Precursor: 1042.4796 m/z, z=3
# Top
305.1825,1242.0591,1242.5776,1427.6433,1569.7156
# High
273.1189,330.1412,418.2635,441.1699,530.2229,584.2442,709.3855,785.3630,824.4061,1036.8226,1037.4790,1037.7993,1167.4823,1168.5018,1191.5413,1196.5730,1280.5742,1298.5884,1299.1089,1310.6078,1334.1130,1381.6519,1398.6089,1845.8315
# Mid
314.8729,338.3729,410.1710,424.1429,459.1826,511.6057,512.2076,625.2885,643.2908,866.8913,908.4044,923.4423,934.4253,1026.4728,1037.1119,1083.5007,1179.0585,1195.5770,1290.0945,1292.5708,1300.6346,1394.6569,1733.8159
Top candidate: unidentified
Measured neutral mass: 3124.417 Da

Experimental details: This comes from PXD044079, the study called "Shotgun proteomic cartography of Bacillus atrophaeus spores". Origin (species): Bacillus atrophaeus ATCC 9372. The sample: strain: ATCC 9372; material: spores; extract: SDS-PAGE single band, trypsin digest. The proteins had been digested by trypsin. Instrument used: Q Exactive HF.